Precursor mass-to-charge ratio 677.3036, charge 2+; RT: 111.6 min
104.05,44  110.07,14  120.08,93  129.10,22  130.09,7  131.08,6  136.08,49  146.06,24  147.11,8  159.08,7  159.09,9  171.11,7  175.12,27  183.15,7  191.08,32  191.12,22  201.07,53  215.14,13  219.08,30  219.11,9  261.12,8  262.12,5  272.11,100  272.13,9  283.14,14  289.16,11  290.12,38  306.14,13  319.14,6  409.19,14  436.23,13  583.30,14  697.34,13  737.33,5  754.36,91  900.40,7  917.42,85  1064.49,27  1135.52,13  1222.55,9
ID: MSAFYGNFFNR
Probability: 99%
Next best: nothing close
PTMs: none
Elemental formula: C63H84N16O16S
Protein: COPII subunit (DASC09_005790, A0AAV5QFY2)
Stretches of unproven order: none
Fragment ions: {"272.11": "b3-18", "120.08": "imm. F", "754.36": "y6", "917.42": "y7", "201.07": "b2-18", "136.08": "imm. Y", "104.05": "imm. M", "290.12": "b3", "191.08": "a2", "219.08": "b2", "1064.49": "y8", "175.12": "y1", "191.12": "internal AF-28", "583.30": "y4", "409.19": "internal NFF", "1135.52": "y9", "697.34": "y5", "436.23": "y3", "306.14": "internal SAF", "289.16": "y2", "219.11": "internal AF", "1222.55": "y10", "272.13": "y2-17", "159.08": "internal SA", "900.40": "y7-17", "131.08": "internal SA-28", "319.14": "internal GNF", "737.33": "y6-17", "262.12": "a3"}

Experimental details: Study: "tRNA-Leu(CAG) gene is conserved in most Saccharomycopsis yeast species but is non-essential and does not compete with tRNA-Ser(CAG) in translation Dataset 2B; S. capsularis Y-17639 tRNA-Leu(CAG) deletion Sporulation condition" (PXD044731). The sample originates from Saccharomycopsis capsularis. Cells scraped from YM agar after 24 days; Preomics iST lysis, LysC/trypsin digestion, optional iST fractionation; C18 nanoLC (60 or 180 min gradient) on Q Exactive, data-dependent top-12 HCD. Proteins were digested with trypsin. Instrument: Q Exactive (fragmentation by HCD).